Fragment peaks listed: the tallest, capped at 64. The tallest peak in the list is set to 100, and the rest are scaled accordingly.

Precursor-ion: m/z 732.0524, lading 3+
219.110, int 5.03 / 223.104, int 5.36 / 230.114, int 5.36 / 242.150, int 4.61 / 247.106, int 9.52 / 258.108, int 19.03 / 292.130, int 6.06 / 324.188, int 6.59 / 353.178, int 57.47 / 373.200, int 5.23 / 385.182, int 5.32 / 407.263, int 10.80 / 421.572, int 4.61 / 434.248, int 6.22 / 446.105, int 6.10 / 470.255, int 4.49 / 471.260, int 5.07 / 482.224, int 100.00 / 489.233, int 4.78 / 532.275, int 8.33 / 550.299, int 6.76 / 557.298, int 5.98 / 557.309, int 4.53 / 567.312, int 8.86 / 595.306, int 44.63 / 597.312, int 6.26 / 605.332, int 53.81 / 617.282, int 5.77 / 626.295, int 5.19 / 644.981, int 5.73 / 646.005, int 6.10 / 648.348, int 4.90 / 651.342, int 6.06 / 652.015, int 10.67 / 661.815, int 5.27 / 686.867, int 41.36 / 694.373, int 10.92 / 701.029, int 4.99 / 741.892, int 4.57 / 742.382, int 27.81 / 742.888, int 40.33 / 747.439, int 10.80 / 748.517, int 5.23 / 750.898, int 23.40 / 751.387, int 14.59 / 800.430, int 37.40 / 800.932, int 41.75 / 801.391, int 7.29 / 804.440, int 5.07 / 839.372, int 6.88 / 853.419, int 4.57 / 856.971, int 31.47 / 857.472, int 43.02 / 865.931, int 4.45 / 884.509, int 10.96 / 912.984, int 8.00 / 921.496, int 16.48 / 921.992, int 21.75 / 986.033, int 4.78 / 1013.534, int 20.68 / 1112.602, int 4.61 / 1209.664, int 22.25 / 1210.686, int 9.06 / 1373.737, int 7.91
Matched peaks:
230.114	QE-CO internal
242.150	LQ internal
258.108	QE internal
292.130	QY internal
353.178	b3
407.263	y3
434.248	y7-NH3++
482.224	b4
489.233	YPVE internal
567.312	a5
595.306	b5
605.332	y10++
686.867	y11++
694.373	b6
741.892	y12-H2O++
742.382	y12-NH3++
742.888	y12-NH3++ 13C
747.439	y6
750.898	y12++
800.430	y13++
800.932	y13++ 13C
804.440	b7-H2O
856.971	y14++
857.472	y14++ 13C
884.509	y7
912.984	y15-NH3++
921.496	y15++
921.992	y15++ 13C
1013.534	y8
1112.602	y9
1209.664	y10
First choice: (-18.01)-ELQELVQYPVEHPDKFLK, 75%

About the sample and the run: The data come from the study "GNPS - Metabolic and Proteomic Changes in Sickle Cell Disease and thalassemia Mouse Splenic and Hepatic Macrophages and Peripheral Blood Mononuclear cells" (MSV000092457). Sample organism: Mus musculus. Sample conditions: material: spleen macrophages; health: beta-thalassemia; genotype: Hbbth3/+ (heterozygous beta1/beta2 globin deletion). The protease used was trypsin. Mass spectrometer used: timsTOF Pro 2.